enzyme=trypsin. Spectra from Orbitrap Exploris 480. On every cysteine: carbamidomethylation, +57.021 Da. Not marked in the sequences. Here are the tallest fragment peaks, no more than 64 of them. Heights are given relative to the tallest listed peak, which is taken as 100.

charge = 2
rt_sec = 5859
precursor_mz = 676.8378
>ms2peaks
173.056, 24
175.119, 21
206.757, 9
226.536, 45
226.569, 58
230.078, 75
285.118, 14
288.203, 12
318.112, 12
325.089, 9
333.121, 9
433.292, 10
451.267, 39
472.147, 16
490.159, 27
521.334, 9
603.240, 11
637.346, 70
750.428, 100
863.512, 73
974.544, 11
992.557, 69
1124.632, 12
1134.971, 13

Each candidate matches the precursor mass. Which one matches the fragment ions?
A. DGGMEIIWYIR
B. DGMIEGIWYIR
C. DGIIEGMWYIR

Pick A, DGGMEIIWYIR. In terms of matched b and y ions, the counts are 11 for A, 7 for B and 5 for C.

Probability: 99%
Fragment matches:
173.056,b2
175.119,y1
230.078,b3
288.203,y2
318.112,int GME
451.267,y3
472.147,b5-H2O
490.159,b5
603.240,b6
637.346,y4
750.428,y5
863.512,y6
974.544,y7-H2O
992.557,y7